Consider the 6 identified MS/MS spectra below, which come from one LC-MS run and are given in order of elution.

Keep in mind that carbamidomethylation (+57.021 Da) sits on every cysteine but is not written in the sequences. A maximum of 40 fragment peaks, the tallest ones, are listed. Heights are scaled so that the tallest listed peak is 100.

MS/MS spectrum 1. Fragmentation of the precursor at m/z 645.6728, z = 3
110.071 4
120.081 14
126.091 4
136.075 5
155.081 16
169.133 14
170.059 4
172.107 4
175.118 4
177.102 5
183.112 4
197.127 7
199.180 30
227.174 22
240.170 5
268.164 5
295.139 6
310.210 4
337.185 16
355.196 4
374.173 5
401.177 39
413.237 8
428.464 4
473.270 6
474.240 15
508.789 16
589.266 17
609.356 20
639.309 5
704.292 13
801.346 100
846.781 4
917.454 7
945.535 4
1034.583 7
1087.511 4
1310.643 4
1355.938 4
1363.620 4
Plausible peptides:
1. LIADPVPGISAVPDDNNAR as its M+1 isotope 99%
Peak identities: 155.081 (PG internal), 169.133 (PV-CO internal), 175.118 (y1), 197.127 (PV internal), 199.180 (a2), 227.174 (b2), 268.164 (PGI internal), 295.139 (y5++), 355.196 (PGIS internal), 401.177 (y7++), 413.237 (b4), 474.240 (y4), 589.266 (y5), 609.356 (b6), 704.292 (y6), 801.346 (y7), 945.535 (b10-H2O), 1034.583 (b11)

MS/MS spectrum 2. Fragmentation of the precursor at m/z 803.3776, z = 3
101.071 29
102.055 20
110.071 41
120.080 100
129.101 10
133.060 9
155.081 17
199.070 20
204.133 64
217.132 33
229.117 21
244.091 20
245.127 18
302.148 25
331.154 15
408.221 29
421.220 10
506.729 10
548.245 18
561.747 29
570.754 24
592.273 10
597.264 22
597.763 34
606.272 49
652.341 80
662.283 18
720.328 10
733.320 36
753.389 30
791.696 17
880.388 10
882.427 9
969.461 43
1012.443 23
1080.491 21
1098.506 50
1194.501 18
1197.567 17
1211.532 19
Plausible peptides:
1. QAEVHGGAFDQAVESETPFGFGK 90%
Cleavage: one end was not made by the enzyme
Peak identities: 101.071 (a1), 102.055 (immonium E), 110.071 (immonium H), 120.080 (immonium F), 129.101 (y1-H2O), 204.133 (y2), 217.132 (PF-CO internal), 229.117 (EV internal), 244.091 (DQ internal), 245.127 (PF internal), 302.148 (PFG internal), 331.154 (b7-H2O++), 408.221 (y4), 506.729 (b10++), 548.245 (b5-NH3), 561.747 (b11-H2O++), 570.754 (b11++), 597.264 (b12-H2O++), 597.763 (b12-NH3++), 606.272 (b12++), 652.341 (y6), 662.283 (b7-NH3), 720.328 (b14++), 733.320 (b8-NH3), 753.389 (y7), 880.388 (b9-NH3), 882.427 (y8), 969.461 (y9), 1012.443 (b10), 1080.491 (y10-H2O), 1098.506 (y10), 1194.501 (b12-NH3), 1197.567 (y11), 1211.532 (b12)

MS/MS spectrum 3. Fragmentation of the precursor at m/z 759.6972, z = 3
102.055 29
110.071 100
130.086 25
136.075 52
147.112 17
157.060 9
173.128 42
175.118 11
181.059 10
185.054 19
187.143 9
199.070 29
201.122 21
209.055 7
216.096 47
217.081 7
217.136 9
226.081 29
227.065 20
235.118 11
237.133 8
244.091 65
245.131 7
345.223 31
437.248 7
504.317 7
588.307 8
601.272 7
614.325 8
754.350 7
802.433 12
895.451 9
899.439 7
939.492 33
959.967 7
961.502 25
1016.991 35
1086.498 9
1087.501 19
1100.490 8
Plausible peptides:
1. NENEDTYALSTVHTLQDAVR as its M+1 isotope 90%
Peak identities: 102.055 (immonium E), 110.071 (immonium H), 136.075 (immonium Y), 173.128 (LS-CO internal), 175.118 (y1), 199.070 (DT-H2O internal), 201.122 (LS internal), 216.096 (a2), 217.081 (DT internal), 226.081 (b2-H2O), 227.065 (b2-NH3), 237.133 (VH internal), 244.091 (b2), 345.223 (y3), 588.307 (y5), 802.433 (y7), 895.451 (y16++), 939.492 (y8), 959.967 (y17++), 1016.991 (y18++)

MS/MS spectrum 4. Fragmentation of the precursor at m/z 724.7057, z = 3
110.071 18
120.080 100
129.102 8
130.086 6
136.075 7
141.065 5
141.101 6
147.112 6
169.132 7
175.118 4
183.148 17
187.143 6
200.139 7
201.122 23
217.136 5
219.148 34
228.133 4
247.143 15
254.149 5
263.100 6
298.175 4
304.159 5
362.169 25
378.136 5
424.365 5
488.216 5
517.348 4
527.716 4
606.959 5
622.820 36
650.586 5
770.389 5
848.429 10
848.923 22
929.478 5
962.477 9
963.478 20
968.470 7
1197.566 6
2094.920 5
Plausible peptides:
1. VFDIGTLNLETIFHHEER as its M+2 isotope 85%
Peak identities: 110.071 (immonium H), 120.080 (immonium F), 175.118 (y1), 200.139 (LN-CO internal), 219.148 (a2), 228.133 (LN internal), 247.143 (b2), 263.100 (FD internal), 304.159 (y2), 362.169 (b3), 848.429 (y14++), 848.923 (y14++ 13C), 962.477 (y16++), 1197.566 (y9)

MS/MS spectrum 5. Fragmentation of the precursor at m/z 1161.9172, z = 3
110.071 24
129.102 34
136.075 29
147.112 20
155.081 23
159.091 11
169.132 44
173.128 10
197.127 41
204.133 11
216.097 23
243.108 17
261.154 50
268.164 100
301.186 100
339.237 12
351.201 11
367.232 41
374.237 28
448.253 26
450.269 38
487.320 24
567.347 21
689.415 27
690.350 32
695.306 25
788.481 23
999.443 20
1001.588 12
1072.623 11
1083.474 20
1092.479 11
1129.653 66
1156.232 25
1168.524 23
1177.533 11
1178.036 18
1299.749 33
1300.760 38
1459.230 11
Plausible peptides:
1. DQGGIHSPPESLVYDGENTWGIGANVVTTLINK as its M+2 isotope 85%
Peak identities: 110.071 (immonium H), 129.102 (y1-H2O), 136.075 (immonium Y), 147.112 (y1), 159.091 (immonium W), 216.097 (a2), 243.108 (QGG internal), 261.154 (y2), 374.237 (y3), 487.320 (y4), 689.415 (y6), 695.306 (b7), 788.481 (y7), 1001.588 (y9), 1072.623 (y10), 1083.474 (b20-NH3++), 1129.653 (y11), 1168.524 (b22-NH3++), 1299.749 (y13), 1300.760 (y13 13C)

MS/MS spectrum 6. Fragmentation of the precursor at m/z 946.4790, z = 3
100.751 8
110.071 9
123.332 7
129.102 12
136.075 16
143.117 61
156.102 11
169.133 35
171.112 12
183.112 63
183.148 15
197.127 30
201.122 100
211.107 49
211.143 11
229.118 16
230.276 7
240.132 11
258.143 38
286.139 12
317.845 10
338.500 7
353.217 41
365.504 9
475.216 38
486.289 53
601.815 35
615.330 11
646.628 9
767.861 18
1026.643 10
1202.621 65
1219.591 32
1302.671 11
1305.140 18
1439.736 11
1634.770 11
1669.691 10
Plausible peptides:
1. EVGIEFMDLYSHLVPVYDIEPLEK as its M+2 isotope 90%
Peak identities: 110.071 (immonium H), 129.102 (y1-H2O), 136.075 (immonium Y), 143.117 (GI-CO internal), 169.133 (VP-CO internal), 171.112 (GI internal), 183.148 (PL-CO internal), 197.127 (VP internal), 201.122 (a2), 211.107 (b2-H2O), 211.143 (PL internal), 229.118 (b2), 258.143 (a3), 286.139 (b3), 475.216 (PVYD internal), 486.289 (y4), 601.815 (y10++), 615.330 (y5), 767.861 (b13++), 1202.621 (y10)

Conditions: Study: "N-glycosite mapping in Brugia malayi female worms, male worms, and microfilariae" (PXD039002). The sample was taken from Brugia malayi. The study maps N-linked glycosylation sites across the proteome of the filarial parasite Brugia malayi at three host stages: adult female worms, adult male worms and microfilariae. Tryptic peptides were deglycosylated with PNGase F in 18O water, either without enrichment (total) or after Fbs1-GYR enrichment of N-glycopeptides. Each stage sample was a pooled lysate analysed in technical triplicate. Sample details: material: whole worms; time: adult female; treatment: PNGase F deglycosylation in 18O water; extract: total tryptic peptides (no enrichment). Proteolytic enzyme: trypsin. Peptides were fragmented with HCD and the spectra were recorded on Q Exactive.